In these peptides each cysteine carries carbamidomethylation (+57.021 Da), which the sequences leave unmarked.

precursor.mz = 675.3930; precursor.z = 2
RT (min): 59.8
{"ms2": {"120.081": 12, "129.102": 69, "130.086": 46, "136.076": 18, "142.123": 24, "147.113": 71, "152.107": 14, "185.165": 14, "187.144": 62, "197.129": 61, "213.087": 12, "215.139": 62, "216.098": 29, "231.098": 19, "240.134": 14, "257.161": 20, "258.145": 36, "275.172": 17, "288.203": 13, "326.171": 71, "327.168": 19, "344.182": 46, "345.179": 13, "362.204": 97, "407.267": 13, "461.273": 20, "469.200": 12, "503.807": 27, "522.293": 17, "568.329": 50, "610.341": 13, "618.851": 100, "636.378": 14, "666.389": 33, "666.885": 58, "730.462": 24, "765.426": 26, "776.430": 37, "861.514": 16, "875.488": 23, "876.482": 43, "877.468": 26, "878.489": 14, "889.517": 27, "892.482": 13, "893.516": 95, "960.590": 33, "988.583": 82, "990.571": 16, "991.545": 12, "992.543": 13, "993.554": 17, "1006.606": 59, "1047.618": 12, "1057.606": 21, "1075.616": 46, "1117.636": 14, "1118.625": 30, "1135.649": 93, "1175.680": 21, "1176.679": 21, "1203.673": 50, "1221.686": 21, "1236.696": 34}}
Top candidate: LTEIYRIVSQK - 99%
Modified residues: none; Elemental formula: C61H104N16O18; Calculated monoisotopic mass: 1348.7715 Da; Mass error: -0.0 ppm; Share of listed intensity explained: 81%; Cleavages seen: 10 of 10; Measured neutral mass: 1348.771 Da
Peak annotations: y1 (147.113); y2 (275.172); y3 (362.204); y4 (461.273); y6 (730.462); y7 (893.516); y8 (1006.606); y8++ (503.807); y9 (1135.649); y9++ (568.329); y10 (1236.696); y10++ (618.851); b2 (215.139); b3 (344.182); b6 (776.430); b7 (889.517); b8 (988.583); b9 (1075.616); b10 (1203.673); y1-H2O (129.102); y1-NH3 (130.086); y2-H2O (257.161); y2-NH3 (258.145); y3-NH3 (345.179); y9-H2O (1117.636); y9-NH3 (1118.625); y10-NH3++ (610.341); b2-H2O (197.129); b3-H2O (326.171); b9-H2O (1057.606); a2 (187.144); a8 (960.590); a9 (1047.618); a10 (1175.680); parent-H2O++ (666.389); parent-NH3++ (666.885); internal TE-H2O (213.087); internal SQ (216.098); internal TE (231.098); immonium Y (136.076); a10 M+1 (1176.679)

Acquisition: organism=Homo sapiens. Peptide fragmentation: HCD.